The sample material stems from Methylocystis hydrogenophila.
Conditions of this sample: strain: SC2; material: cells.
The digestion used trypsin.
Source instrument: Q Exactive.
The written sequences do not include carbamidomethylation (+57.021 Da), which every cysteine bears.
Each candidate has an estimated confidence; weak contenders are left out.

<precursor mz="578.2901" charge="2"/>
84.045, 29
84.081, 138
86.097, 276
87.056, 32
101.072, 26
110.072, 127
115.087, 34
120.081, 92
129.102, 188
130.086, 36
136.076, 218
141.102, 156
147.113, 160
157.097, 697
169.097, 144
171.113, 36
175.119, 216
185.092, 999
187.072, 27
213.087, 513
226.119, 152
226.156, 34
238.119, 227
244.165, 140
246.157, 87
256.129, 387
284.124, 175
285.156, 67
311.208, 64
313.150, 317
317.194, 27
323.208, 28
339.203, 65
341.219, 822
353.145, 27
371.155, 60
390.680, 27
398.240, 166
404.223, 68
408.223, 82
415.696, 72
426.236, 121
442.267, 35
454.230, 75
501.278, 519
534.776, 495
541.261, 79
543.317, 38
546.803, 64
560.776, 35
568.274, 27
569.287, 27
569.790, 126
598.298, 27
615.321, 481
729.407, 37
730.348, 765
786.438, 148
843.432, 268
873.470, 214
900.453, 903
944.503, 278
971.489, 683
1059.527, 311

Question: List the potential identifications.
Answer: SPAGLDNPSAAR (99%)

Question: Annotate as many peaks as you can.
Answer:
86.10,L/I immonium
87.06,N immonium
141.10,int. PA-CO
157.10,a_2
169.10,int. PA
171.11,int. GL
175.12,y_1
185.09,b_2
226.12,int. PAG
238.12,b_3-H2O
246.16,y_2
256.13,b_3
285.16,a_4
313.15,b_4
317.19,y_3
339.20,int. PAGL
398.24,a_5
404.22,y_4
408.22,b_5-H2O
426.24,b_5
454.23,int. PAGLD
501.28,y_5
534.78,y_11 2+
541.26,b_6
568.27,int. PAGLDN
569.29,prec-H2O 2+
598.30,y_6-NH3
615.32,y_6
730.35,y_7
843.43,y_8
900.45,y_9
971.49,y_10